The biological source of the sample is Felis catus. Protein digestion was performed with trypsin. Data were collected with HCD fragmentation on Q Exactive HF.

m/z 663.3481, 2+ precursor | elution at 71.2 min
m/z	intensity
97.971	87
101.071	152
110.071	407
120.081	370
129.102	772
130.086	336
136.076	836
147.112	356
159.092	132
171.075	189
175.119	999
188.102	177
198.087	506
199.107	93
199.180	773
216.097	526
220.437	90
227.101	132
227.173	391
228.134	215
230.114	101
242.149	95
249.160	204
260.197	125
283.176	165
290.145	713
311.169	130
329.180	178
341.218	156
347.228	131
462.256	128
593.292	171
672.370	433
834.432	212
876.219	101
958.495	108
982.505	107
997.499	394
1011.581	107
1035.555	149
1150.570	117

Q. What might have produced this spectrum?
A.
* NTLYLQMDSLK, probability 0.99

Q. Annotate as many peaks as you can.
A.
ion	m/z
imm Y	136.08
y1-H2O	129.10
b2	216.10
b2-H2O	198.09
y8	997.50
y1	147.11
y1-NH3	130.09
y7	834.43
b3	329.18
a2	188.10
y5	593.29
imm Q	101.07
y3	347.23
b3-H2O	311.17
y4	462.26
y2	260.20